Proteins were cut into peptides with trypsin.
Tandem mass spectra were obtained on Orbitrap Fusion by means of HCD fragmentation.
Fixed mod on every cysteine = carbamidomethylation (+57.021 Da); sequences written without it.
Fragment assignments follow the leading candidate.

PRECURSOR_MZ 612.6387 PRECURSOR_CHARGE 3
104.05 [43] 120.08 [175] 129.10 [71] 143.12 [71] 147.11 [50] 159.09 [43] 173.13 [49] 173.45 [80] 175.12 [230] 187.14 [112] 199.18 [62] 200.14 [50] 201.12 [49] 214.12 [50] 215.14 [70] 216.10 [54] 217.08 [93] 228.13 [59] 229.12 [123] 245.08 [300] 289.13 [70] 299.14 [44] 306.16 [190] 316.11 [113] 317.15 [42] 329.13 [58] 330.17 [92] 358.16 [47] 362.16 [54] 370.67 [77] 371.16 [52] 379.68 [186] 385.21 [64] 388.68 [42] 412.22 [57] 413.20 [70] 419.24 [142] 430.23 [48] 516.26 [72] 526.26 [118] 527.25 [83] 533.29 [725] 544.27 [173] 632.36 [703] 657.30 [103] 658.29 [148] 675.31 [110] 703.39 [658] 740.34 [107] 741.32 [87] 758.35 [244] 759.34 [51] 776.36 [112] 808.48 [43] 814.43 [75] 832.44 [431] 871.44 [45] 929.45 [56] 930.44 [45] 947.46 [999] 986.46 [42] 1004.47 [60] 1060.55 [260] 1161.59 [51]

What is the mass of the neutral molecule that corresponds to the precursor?
1834.894 Da [(m/z − 1.00728) × 3].

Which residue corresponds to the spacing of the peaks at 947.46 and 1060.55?
The gap is 113.09, which matches leucine or isoleucine (L/I), residue mass 113.08.

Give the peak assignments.
y1 = 175.12; y2 = 306.16; y3 = 419.24; y4 = 533.29; y5 = 632.36; y6 = 703.39; y7 = 832.44; y8 = 947.46; y9 = 1060.55; y10 = 1161.59; b2 = 216.10; b3 = 317.15; b4 = 430.23; b5 = 544.27; b6 = 675.31; b7 = 776.36; b9 = 1004.47; y2-NH3 = 289.13; y4-NH3 = 516.26; y7-H2O = 814.43; y8-H2O = 929.45; y8-NH3 = 930.44; b3-H2O = 299.14; b4-H2O = 412.22; b4-NH3 = 413.20; b5-H2O = 526.26; b5-NH3 = 527.25; b6-H2O = 657.30; b6-NH3 = 658.29; b7-H2O = 758.35; b7-NH3 = 759.34; b8-H2O = 871.44; b9-H2O = 986.46; internal TL-CO = 187.14; internal LN-CO = 200.14; internal ID-CO = 201.12; internal VN = 214.12; internal TL = 215.14; internal DE-CO = 217.08; internal LN = 228.13; internal ID = 229.12; internal DE = 245.08; internal DEA = 316.11; internal TID = 330.17; internal IDE = 358.16; M immonium = 104.05

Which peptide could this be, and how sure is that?
QSTLNMTIDEAVNIMR (secure, 99%)

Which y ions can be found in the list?
y1, y2, y3, y4, y5, y6, y7, y8, y9 and y10.

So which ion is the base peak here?
m/z 947.46 is labelled y8, which refers to the last 8 residues (DEAVNIMR), charge 1+.

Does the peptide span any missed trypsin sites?
No missed sites.